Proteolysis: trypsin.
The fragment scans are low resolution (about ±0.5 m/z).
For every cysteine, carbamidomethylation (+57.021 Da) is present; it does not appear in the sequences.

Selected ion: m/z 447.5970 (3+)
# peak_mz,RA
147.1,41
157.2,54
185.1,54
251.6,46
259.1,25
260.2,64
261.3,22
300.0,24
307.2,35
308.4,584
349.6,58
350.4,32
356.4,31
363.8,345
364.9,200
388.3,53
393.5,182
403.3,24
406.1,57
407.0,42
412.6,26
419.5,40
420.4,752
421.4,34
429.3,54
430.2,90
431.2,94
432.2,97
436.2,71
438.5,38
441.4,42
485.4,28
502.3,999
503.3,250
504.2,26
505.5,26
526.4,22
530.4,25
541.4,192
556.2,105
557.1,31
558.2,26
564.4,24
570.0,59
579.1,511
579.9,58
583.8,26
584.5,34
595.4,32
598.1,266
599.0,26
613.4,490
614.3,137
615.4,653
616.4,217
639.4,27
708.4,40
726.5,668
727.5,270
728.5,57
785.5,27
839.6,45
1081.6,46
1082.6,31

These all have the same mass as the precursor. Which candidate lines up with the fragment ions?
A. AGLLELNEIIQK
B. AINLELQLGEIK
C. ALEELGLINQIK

Chosen: C (ALEELGLINQIK). Looking at matched b and y ions, we get 4 for A, 7 for B and 18 for C.

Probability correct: 99%
Annotated peaks: y1 147.1; y2 260.2; y3 388.3; y4 502.3; y4(2+) 251.6; y5 615.4; y5(2+) 308.4; y7 785.5; y7(2+) 393.5; y10(2+) 579.1; b2 185.1; b5 556.2; b6 613.4; b6(2+) 307.2; b7 726.5; b7(2+) 363.8; b8 839.6; b8(2+) 420.4; b10 1081.6; b10(2+) 541.4; b11(2+) 598.1; b7-H2O 708.4; a2 157.2; y4+i 503.3; b5+i 557.1; b6+i 614.3; y5+i 616.4; b7+i 727.5; b10+i 1082.6